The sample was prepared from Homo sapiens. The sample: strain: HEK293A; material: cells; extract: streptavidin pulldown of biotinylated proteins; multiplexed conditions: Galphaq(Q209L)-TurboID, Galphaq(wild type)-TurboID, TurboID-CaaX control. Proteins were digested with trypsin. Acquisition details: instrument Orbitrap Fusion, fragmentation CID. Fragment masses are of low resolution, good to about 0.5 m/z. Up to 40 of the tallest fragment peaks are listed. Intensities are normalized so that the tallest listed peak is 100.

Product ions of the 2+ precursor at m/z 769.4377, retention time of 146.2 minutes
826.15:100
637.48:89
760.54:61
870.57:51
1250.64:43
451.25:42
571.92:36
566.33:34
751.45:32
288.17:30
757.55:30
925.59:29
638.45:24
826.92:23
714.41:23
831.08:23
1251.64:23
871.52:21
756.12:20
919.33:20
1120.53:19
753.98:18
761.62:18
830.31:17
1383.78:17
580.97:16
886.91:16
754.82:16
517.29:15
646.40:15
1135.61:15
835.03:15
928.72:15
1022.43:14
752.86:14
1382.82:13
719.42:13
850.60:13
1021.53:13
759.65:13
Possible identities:
  [TMTpro]-IVFWLGDDLR [98%]
Modifications: a TMTpro tag on the N-terminus
Chemical formula: C67[13C]7H113N15[15N]2O18
Error: -1.1 ppm
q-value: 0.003
Annotation: {"288.17": "y2", "517.29": "b2", "646.40": "b3-H2O", "760.54": "parent-H2O 2+", "850.60": "b4", "1021.53": "y8", "1120.53": "y9", "1135.61": "b7", "1250.64": "b8", "1251.64": "b8 13C"}